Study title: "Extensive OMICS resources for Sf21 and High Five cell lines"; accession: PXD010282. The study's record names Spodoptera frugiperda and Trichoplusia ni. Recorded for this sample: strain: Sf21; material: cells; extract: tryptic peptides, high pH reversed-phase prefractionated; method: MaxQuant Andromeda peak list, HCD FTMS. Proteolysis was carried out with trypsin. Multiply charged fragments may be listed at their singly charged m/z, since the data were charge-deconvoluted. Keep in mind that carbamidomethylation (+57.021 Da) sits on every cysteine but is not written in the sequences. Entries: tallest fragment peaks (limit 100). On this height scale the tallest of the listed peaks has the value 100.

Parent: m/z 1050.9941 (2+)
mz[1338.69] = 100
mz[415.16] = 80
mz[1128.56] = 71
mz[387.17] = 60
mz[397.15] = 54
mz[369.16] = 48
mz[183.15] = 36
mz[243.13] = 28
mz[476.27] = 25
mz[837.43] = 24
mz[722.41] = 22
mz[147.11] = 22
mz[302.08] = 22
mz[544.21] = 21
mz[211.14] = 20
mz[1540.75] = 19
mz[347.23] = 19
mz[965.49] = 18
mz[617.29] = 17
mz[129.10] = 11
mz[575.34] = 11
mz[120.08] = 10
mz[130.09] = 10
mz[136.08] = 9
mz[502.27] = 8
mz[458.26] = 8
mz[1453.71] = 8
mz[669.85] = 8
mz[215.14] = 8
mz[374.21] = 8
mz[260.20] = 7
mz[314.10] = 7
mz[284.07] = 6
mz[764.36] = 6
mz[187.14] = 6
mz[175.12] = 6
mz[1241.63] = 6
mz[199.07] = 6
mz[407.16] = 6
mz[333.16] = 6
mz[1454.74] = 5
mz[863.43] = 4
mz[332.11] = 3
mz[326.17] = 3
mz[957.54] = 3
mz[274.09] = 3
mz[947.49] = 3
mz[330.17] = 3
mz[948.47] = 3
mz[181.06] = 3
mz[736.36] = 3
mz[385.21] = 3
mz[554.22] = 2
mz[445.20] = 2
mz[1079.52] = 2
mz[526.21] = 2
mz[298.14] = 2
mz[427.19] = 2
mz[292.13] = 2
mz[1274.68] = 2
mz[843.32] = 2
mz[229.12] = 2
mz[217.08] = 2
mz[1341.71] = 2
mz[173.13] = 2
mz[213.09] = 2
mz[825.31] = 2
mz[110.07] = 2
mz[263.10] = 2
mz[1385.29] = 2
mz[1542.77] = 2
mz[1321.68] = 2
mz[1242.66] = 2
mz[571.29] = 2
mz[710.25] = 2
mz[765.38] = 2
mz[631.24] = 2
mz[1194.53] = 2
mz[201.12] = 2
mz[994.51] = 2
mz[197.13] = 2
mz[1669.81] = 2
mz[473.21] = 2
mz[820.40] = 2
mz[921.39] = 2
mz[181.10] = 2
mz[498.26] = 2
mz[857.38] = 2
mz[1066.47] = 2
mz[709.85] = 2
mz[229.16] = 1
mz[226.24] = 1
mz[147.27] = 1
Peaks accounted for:
y1 147.11
y2 260.20
y3 347.23
y4 476.27
y5 575.34
y6 722.41
y7 837.43
y8 965.49
y9 1128.56
y10 1241.63
y11 1338.69
y11^2 669.85
y12 1453.71
y13 1540.75
y1-H2O 129.10
y1-NH3 130.09
y4-H2O 458.26
y8-NH3 948.47
y11-NH3 1321.68
SL-CO internal 173.13
PI-CO internal 183.15
TI-CO internal 187.14
TI-H2O internal 197.13
ES-H2O internal 199.07
SL internal 201.12
PI internal 211.14
DP internal 213.09
TI internal 215.14
ES internal 217.08
VE internal 229.12
IE internal 243.13
DF internal 263.10
YQ internal 292.13
ESD-H2O internal 314.10
DPI internal 326.17
IES internal 330.17
ESD internal 332.11
PIY internal 374.21
YQD internal 407.16
PIYQ internal 502.27
YQDF internal 554.22
PIYQD internal 617.29
PIYQDF internal 764.36
immonium F 120.08
immonium Y 136.08
Ranking:
* CGTIESDPIYQDFVESLK (confidence 99%)
Modifications: only the fixed ones
Chemical formula: C92H141N21O33S
Calculated monoisotopic mass: 2099.9721 Da
Precursor error: +0.7 ppm
Explained intensity: 61%
Residues the ladder does not order: C1-E5